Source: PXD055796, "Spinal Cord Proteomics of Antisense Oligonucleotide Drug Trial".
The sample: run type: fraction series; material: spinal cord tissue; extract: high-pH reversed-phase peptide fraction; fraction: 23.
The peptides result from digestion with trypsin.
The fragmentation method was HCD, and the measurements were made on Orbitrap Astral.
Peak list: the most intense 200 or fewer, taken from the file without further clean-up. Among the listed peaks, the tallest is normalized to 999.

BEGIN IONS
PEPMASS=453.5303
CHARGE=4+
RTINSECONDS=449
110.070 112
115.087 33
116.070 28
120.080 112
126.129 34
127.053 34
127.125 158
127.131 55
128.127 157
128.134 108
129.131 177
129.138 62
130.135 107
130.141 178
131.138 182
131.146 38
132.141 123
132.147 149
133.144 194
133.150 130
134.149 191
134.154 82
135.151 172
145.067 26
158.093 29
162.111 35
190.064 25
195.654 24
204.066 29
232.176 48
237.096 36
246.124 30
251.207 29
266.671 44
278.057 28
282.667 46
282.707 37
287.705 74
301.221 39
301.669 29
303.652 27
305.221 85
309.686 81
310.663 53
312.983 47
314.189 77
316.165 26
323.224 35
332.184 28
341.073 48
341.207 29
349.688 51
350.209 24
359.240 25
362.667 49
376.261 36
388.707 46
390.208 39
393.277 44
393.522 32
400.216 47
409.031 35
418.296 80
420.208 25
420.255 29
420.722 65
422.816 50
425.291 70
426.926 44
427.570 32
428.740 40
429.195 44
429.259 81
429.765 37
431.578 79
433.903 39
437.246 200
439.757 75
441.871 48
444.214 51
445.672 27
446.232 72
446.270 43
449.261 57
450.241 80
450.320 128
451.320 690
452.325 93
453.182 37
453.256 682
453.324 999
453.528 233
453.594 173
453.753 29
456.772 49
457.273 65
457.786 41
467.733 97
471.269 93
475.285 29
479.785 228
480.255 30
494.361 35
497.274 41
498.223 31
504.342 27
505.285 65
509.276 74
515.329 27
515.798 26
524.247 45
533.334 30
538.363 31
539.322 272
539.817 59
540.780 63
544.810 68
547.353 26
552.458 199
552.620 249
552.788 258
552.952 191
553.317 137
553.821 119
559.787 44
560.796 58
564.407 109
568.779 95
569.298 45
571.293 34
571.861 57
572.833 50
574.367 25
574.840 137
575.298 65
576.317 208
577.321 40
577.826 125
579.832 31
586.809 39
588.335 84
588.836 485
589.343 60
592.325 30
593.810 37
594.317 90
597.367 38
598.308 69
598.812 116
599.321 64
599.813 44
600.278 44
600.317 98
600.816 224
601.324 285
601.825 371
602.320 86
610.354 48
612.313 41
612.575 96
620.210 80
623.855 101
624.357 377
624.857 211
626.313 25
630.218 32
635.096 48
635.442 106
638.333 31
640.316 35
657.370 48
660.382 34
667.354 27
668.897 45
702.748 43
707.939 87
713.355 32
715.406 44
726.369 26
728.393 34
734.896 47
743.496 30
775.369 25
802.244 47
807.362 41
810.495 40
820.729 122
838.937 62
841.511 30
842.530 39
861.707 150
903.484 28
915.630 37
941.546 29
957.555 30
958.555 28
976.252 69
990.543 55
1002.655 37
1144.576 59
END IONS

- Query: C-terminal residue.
  K, lysine.

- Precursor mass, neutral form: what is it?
  1810.092 Da, found by subtracting 1.00728 from the m/z and multiplying the difference by 4.

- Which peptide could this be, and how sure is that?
  (tmtpro)-RIPADTFAALK(tmtpro) - 0.99

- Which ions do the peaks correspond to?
  120.080	imm. F
126.129	tag reporter
127.125	tag reporter
127.131	tag reporter
128.127	tag reporter
128.134	tag reporter
129.131	tag reporter
129.138	tag reporter
130.135	tag reporter
130.141	tag reporter
131.138	tag reporter
131.146	tag reporter
132.141	tag reporter
132.147	tag reporter
133.144	tag reporter
133.150	tag reporter
134.149	tag reporter
134.154	tag reporter
135.151	tag reporter
282.707	y2++
287.705	b2++
420.255	b5-H2O++
429.259	b5++
429.765	b5++ 13C
451.320	y1
452.325	y1 13C
471.269	b6-NH3++
479.785	b6++
544.810	b7-NH3++
553.317	b7++
553.821	b7++ 13C
564.407	y2
579.832	b8-H2O++
588.836	b8++
589.343	b8++ 13C
610.354	y9-H2O++
624.357	b9++
624.857	b9++ 13C
635.442	y3
941.546	b6-NH3

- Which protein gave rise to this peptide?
  Ras GTPase-activating-like protein IQGAP1 (IQGAP1, P46940), residues 231 to 241.

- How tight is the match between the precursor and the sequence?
  Against the calculated m/z of 453.5313, the error is -2.3 ppm.